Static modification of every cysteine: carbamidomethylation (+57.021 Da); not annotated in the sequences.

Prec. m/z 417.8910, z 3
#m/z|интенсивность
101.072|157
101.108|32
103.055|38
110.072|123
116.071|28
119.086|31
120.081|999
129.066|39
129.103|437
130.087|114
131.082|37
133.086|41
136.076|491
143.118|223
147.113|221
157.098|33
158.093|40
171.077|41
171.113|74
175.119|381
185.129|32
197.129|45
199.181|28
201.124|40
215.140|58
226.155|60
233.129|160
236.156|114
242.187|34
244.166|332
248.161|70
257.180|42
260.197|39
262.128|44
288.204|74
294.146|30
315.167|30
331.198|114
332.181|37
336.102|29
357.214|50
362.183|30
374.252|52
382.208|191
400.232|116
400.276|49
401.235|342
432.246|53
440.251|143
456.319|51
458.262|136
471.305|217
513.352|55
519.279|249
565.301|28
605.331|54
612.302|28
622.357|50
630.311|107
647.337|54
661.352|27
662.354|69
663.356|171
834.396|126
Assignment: KLDTFQSTSPK
Assignment confidence: confident, 99%
Alternatives: none close
PTMs: none | Chemical formula: C55H90N14O19 | Monoisotopic mass: 1250.6507 Da | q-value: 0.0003 | Order not shown by the fragments: K1-L2
Fragment ions:
101.072 Q immonium
101.108 a1
120.081 F immonium
129.103 y1-18
130.087 y1-17
147.113 y1
157.098 y3-18^2
226.155 y2-18
242.187 b2
244.166 y2
315.167 y6-18^2
331.198 y3
357.214 b3
432.246 y4
440.251 b4-18
458.262 b4
519.279 y5
605.331 b5
630.311 y6-17
647.337 y6

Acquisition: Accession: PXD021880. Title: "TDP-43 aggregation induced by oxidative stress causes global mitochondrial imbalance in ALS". The sample is from Mus musculus. Enzyme: trypsin. MS/MS acquired on Q Exactive HF. Fragment m/z values are singly charged equivalents where a charge could be assigned, and as recorded otherwise.